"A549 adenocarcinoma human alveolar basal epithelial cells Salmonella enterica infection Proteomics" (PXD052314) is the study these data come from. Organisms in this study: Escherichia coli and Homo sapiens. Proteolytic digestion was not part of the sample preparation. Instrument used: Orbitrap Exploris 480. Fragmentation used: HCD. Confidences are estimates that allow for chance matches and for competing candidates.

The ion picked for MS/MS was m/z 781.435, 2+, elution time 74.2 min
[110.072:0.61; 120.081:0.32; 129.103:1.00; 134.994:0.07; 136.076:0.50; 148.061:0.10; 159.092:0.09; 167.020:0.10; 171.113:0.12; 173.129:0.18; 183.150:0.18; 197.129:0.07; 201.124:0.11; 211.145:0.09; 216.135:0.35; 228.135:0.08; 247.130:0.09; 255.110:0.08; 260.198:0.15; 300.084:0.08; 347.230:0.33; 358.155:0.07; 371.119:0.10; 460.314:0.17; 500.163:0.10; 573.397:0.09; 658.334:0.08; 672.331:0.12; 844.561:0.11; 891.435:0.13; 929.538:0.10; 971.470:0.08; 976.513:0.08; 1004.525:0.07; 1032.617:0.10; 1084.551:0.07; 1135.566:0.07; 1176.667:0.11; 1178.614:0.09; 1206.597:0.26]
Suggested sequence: LGGGTGSGMGTLLISKI
Est. probability: 50%
Alternatives: LGGGTGSGMGTLLLSKI (50%)
Leucine and isoleucine cannot be told apart here.
Marked peaks (first sequence): 171.11 is b2+; 228.14 is b3+; 260.20 is y2+; 347.23 is y3+; 460.31 is y4+; 573.40 is y5+; 971.47 is b12-H2O+; 1032.62 is y10+; 1084.55 is b13-H2O+; 1176.67 is y12+